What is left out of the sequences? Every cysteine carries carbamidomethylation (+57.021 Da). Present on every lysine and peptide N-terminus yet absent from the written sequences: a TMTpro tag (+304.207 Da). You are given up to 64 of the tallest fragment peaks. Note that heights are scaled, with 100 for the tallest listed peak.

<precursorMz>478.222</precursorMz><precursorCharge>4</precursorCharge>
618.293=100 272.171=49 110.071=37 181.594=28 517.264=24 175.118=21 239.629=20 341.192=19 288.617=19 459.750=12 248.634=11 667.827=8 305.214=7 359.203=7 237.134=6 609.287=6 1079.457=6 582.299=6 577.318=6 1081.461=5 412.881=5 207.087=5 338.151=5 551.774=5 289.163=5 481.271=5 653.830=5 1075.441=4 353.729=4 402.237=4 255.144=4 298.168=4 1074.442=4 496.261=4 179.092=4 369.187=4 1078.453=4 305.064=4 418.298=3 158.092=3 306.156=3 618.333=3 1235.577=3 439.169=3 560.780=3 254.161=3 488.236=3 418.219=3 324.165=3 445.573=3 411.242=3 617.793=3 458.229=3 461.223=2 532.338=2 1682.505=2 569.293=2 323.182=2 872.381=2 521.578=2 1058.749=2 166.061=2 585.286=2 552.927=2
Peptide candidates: {"LNRDDDSDVHS(ph)PR": "99%"}
Share of listed intensity explained: 70%
Bond coverage: 11 of 12
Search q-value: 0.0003
Observed mass: 1908.859 Da
Order not fixed by the main ion series: R3-D4
Ions assigned: 618.29: b_8++; 272.17: y_2; 110.07: H immonium; 517.26: b_6++; 175.12: y_1; 239.63: y_4-H3PO4++; 341.19: y_3-H3PO4; 288.62: y_4++; 459.75: b_5++; 667.83: b_9++; 305.21: whole tag; 237.13: int VH; 609.29: b_8-H2O++; 577.32: y_5-H3PO4; 338.15: y_5++; 551.77: b_7-H2O++; 289.16: y_5-H3PO4++; 402.24: b_4++; 255.14: y_2-NH3; 305.06: int HS(ph); 418.30: b_1; 158.09: y_1-NH3; 1235.58: b_8; 439.17: y_3; 560.78: b_7++; 254.16: y_2-H2O; 532.34: b_2

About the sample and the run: The analysed material came from Mus musculus. Protein digestion was performed with trypsin. Fragment ions were generated by HCD.